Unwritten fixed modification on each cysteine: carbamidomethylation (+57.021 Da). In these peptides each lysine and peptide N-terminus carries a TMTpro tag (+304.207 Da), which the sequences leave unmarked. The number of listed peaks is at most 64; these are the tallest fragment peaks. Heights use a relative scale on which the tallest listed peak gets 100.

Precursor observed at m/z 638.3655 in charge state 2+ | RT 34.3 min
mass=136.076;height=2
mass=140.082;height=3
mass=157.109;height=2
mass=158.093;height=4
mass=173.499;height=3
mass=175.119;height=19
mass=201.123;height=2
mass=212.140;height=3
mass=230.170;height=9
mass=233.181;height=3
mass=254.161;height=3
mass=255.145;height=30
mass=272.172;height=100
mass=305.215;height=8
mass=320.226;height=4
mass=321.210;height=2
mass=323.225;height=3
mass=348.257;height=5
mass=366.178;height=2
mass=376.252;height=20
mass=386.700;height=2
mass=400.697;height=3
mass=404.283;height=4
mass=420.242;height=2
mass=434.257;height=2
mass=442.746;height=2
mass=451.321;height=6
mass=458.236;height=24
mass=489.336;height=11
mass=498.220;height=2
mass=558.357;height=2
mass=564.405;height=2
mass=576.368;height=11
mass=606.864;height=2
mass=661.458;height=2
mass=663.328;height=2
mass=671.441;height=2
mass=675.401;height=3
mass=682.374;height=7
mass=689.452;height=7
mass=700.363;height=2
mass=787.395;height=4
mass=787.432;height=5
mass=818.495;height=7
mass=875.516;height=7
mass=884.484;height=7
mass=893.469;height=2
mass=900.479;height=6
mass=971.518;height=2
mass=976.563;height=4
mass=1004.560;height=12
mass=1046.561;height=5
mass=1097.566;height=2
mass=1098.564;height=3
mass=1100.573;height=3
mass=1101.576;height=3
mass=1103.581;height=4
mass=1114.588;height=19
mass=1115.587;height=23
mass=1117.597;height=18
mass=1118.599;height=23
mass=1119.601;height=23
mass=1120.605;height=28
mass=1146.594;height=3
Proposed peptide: AISLEGEPR (99%)
Intensity explained: 55%; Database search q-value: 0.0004; Protein's organism: Rattus norvegicus; Measured neutral mass: 1274.716 Da; Order not shown by the fragments: none
Explained peaks: 157.11 (y1-H2O); 158.09 (y1-NH3); 175.12 (y1); 201.12 (int IS); 254.16 (y2-H2O); 255.15 (y2-NH3); 272.17 (y2); 305.22 (whole tag); 348.26 (a1); 376.25 (b1); 458.24 (y4); 489.34 (b2); 558.36 (b3-H2O); 576.37 (b3); 661.46 (a4); 671.44 (b4-H2O); 689.45 (b4); 700.36 (y6); 787.40 (y7); 818.50 (b5); 875.52 (b6); 900.48 (y8); 976.56 (a7); 1004.56 (b7)

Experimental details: Organism(s): Rattus norvegicus. Proteins were cut into peptides with trypsin. How were the spectra acquired? On Orbitrap Fusion, using HCD.